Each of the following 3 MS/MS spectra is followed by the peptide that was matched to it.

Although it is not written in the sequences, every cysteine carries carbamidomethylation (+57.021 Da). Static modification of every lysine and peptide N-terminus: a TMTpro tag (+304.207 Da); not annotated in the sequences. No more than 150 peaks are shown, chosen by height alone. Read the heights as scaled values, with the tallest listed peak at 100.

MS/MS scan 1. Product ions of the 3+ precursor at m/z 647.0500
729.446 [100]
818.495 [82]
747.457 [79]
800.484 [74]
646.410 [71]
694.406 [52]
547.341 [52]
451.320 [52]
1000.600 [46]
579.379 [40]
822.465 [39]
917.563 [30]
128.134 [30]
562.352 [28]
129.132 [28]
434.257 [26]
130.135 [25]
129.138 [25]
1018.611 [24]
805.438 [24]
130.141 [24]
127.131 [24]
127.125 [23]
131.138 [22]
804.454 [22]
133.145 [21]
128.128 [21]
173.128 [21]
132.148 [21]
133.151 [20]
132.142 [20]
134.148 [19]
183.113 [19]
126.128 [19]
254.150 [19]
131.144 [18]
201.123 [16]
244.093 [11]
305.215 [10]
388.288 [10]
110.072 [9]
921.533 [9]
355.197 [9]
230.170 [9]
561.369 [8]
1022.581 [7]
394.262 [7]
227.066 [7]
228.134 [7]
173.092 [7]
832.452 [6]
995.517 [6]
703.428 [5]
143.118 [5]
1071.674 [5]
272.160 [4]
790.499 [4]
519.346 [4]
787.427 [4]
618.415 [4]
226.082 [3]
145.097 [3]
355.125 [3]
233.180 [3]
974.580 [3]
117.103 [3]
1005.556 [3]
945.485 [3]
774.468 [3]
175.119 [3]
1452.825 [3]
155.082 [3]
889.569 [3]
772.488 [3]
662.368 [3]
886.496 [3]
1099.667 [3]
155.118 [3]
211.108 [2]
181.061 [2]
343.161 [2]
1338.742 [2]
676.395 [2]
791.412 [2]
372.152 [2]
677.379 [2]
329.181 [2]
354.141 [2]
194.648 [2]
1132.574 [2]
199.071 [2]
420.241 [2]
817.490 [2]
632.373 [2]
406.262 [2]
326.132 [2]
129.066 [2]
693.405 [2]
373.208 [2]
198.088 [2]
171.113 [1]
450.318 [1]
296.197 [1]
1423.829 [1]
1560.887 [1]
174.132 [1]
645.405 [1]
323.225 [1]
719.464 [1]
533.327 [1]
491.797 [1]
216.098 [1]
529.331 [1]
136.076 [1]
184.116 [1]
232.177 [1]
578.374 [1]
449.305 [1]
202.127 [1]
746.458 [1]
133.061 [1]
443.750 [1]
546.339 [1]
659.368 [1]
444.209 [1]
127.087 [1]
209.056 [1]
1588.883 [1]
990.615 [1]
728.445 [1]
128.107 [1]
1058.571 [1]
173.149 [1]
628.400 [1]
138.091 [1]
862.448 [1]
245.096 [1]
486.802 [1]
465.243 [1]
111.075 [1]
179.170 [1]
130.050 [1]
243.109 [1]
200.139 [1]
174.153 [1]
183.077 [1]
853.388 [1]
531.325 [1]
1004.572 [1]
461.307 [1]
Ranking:
1) EIVTAVTVQDQK (confidence 99%)
Labelled peaks: 126.128 reporter ion, 127.125 reporter ion, 127.131 reporter ion, 128.128 reporter ion, 128.134 reporter ion, 129.132 reporter ion, 129.138 reporter ion, 130.135 reporter ion, 130.141 reporter ion, 131.138 reporter ion, 131.144 reporter ion, 132.142 reporter ion, 132.148 reporter ion, 133.145 reporter ion, 133.151 reporter ion, 134.148 reporter ion, 143.118 AV-CO internal, 145.097 TA-CO internal, 155.082 TA-H2O internal, 171.113 AV internal, 173.092 TA internal, 173.128 VT-CO internal, 174.132 VT-CO internal 13C, 183.113 VT-H2O internal, 184.116 VT-H2O internal 13C, 200.139 VQ-CO internal, 201.123 VT internal, 202.127 VT internal 13C, 216.098 QD-CO internal, 228.134 VQ internal, 244.093 QD internal, 245.096 QD internal 13C, 254.150 VTA-H2O internal, 272.160 VTA internal, 305.215 tag ion, 329.181 TVQ internal, 343.161 VQD internal, 372.152 QDQ internal, 373.208 TAVT internal, 406.262 a(1), 434.257 b(1), 444.209 TVQD internal, 451.320 y(1), 519.346 a(2), 529.331 b(2)-H2O, 547.341 b(2), 561.369 y(2)-H2O, 562.352 y(2)-NH3, 579.379 y(2), 618.415 a(3), 628.400 b(3)-H2O, 676.395 y(3)-H2O, 677.379 y(3)-NH3, 694.406 y(3), 719.464 a(4), 729.446 b(4)-H2O, 747.457 b(4), 790.499 a(5), 800.484 b(5)-H2O, 804.454 y(4)-H2O, 805.438 y(4)-NH3, 818.495 b(5), 822.465 y(4), 889.569 a(6), 917.563 b(6), 921.533 y(5), 990.615 a(7), 1000.600 b(7)-H2O, 1004.572 y(6)-H2O, 1005.556 y(6)-NH3, 1018.611 b(7), 1022.581 y(6), 1099.667 b(8)-H2O

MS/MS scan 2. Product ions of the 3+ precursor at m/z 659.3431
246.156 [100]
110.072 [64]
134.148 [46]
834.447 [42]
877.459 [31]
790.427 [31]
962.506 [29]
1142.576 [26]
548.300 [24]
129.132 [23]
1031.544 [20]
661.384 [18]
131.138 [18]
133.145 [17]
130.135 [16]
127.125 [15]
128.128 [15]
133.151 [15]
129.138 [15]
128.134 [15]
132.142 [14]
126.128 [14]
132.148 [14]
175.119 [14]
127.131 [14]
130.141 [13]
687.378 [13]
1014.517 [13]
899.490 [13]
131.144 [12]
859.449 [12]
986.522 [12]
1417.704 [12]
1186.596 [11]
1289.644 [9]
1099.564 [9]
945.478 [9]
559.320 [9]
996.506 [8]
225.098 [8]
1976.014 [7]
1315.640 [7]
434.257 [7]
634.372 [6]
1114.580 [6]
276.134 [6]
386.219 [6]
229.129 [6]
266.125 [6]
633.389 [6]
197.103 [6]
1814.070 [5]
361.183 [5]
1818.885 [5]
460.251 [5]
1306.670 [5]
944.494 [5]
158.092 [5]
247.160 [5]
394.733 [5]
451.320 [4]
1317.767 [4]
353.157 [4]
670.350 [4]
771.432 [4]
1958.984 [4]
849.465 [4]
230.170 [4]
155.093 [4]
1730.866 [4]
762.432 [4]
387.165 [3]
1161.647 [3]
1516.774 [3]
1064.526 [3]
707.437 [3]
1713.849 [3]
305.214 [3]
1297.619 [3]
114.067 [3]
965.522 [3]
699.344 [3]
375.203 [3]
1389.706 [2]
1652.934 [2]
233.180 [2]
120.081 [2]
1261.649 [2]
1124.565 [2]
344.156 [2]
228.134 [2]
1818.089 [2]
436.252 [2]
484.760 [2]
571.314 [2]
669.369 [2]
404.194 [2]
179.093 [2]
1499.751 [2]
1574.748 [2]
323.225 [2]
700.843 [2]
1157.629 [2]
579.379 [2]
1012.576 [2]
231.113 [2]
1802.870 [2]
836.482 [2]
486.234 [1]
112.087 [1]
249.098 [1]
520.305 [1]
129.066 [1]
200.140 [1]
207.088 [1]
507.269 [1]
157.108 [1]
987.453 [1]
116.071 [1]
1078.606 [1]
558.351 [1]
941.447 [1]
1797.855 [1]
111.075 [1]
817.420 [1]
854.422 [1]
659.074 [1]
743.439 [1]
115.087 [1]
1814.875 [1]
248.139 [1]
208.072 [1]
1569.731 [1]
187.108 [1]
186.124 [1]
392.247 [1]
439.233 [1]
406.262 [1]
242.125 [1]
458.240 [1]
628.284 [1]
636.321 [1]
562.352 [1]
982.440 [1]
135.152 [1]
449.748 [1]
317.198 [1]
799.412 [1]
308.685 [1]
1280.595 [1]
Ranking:
1) ENIESHQFQVVDAR (confidence 99%)
Labelled peaks: 110.072 immonium H, 111.075 immonium H 13C, 112.087 immonium R-NH3, 120.081 immonium F, 126.128 reporter ion, 127.125 reporter ion, 127.131 reporter ion, 128.128 reporter ion, 128.134 reporter ion, 129.132 reporter ion, 129.138 reporter ion, 130.135 reporter ion, 130.141 reporter ion, 131.138 reporter ion, 131.144 reporter ion, 132.142 reporter ion, 132.148 reporter ion, 133.145 reporter ion, 133.151 reporter ion, 134.148 reporter ion, 135.152 reporter ion, 157.108 y(1)-H2O, 158.092 y(1)-NH3, 175.119 y(1), 197.103 SH-CO internal, 200.140 NI-CO internal, 207.088 SH-H2O internal, 225.098 SH internal, 228.134 NI internal, 229.129 y(2)-NH3, 246.156 y(2), 247.160 y(2) 13C, 248.139 QF-CO internal, 266.125 HQ internal, 276.134 QF internal, 305.214 tag ion, 344.156 y(3)-NH3, 353.157 SHQ internal, 361.183 y(3), 375.203 FQV internal, 404.194 QFQ internal, 406.262 a(1), 434.257 b(1), 460.251 y(4), 520.305 a(2), 548.300 b(2), 559.320 y(5), 633.389 a(3), 636.321 b(8)-H2O 2+, 661.384 b(3), 669.369 y(6)-H2O, 670.350 y(6)-NH3, 687.378 y(6), 700.843 b(9)-NH3 2+, 762.432 a(4), 790.427 b(4), 799.412 b(11)-H2O 2+, 817.420 y(7)-NH3, 834.447 y(7), 849.465 a(5), 859.449 b(5)-H2O, 877.459 b(5), 944.494 y(8)-H2O, 945.478 y(8)-NH3, 962.506 y(8), 986.522 a(6), 996.506 b(6)-H2O, 1014.517 b(6), 1099.564 y(9), 1114.580 a(7), 1124.565 b(7)-H2O, 1142.576 b(7), 1186.596 y(10), 1261.649 a(8), 1289.644 b(8), 1297.619 y(11)-H2O, 1315.640 y(11), 1389.706 a(9), 1417.704 b(9), 1499.751 b(10)-NH3, 1516.774 b(10), 1713.849 b(12)-NH3, 1730.866 b(12), 1976.014 precursor

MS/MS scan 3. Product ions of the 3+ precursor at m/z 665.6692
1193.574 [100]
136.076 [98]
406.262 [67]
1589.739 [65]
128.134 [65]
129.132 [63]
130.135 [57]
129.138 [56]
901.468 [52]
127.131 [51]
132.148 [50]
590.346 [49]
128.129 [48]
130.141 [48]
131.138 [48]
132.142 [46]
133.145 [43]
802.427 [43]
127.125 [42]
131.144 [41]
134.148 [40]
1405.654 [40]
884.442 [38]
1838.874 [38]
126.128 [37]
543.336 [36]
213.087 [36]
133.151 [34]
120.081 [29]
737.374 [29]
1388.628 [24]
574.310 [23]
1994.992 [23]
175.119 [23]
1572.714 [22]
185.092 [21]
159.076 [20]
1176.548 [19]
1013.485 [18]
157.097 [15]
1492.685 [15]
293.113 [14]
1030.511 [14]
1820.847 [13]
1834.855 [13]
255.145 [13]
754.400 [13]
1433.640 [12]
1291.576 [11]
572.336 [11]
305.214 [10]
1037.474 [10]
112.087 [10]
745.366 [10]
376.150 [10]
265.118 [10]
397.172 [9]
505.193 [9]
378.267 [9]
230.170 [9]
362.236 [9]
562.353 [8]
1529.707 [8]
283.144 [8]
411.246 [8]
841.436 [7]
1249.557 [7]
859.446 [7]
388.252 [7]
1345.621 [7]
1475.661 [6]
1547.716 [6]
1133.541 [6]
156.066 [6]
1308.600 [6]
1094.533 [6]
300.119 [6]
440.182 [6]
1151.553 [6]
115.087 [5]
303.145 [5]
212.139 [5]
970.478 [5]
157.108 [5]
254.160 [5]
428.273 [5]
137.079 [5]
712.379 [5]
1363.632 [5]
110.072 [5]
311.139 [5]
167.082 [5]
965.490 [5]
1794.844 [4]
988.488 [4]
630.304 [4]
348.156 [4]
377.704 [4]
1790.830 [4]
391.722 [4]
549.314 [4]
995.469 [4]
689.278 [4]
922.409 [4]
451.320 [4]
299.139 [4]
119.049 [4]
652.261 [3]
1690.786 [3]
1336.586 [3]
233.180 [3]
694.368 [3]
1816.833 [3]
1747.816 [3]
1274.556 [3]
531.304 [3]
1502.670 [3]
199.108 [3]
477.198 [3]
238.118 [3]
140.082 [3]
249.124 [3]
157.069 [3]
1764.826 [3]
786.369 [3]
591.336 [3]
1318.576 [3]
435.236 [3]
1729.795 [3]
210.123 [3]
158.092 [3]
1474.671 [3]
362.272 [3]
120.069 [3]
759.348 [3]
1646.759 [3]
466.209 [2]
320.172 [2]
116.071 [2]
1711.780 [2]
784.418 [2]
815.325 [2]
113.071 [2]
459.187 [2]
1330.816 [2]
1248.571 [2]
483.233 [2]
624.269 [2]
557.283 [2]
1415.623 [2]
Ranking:
1) TPSPDYEFYYRPR (confidence 99%)
Labelled peaks: 112.087 immonium R-NH3, 120.081 immonium F, 126.128 reporter ion, 127.125 reporter ion, 127.131 reporter ion, 128.129 reporter ion, 128.134 reporter ion, 129.132 reporter ion, 129.138 reporter ion, 130.135 reporter ion, 130.141 reporter ion, 131.138 reporter ion, 131.144 reporter ion, 132.142 reporter ion, 132.148 reporter ion, 133.145 reporter ion, 133.151 reporter ion, 134.148 reporter ion, 136.076 immonium Y, 137.079 immonium Y 13C, 157.097 PS-CO internal, 157.108 y(1)-H2O, 158.092 y(1)-NH3, 167.082 PS-H2O internal, 175.119 y(1), 185.092 PS internal, 213.087 PD internal, 254.160 y(2)-H2O, 255.145 y(2)-NH3, 265.118 YE-CO internal, 283.144 FY-CO internal, 293.113 YE internal, 300.119 SPD internal, 305.214 tag ion, 311.139 FY internal, 320.172 YR internal, 376.150 PDY internal, 377.704 y(5) 2+, 378.267 a(1), 397.172 PSPD internal, 406.262 b(1), 411.246 y(3)-NH3, 428.273 y(3), 440.182 YEF internal, 483.233 YYR internal, 505.193 PDYE internal, 562.353 a(3), 572.336 b(3)-H2O, 574.310 y(4)-NH3, 590.346 b(3), 591.336 y(4), 630.304 FYYR internal, 652.261 PDYEF internal, 689.278 PSPDYE internal, 737.374 y(5)-NH3, 754.400 y(5), 784.418 b(5)-H2O, 786.369 y(12)-H2O 2+, 802.427 b(5), 815.325 PDYEFY internal, 884.442 y(6)-NH3, 901.468 y(6), 965.490 b(6), 1013.485 y(7)-NH3, 1030.511 y(7), 1094.533 b(7), 1176.548 y(8)-NH3, 1193.574 y(8), 1291.576 y(9)-NH3, 1308.600 y(9), 1388.628 y(10)-NH3, 1405.654 y(10), 1474.671 y(11)-H2O, 1475.661 y(11)-NH3, 1492.685 y(11), 1572.714 y(12)-NH3, 1589.739 y(12), 1994.992 precursor

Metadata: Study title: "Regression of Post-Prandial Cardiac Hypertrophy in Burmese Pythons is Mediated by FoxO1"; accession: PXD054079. Organism of origin: Python bivittatus. Proteins were digested with trypsin. What were the spectra measured on? Q Exactive HF-X. Fragments with a clear isotope pattern were recalculated as singly charged ions.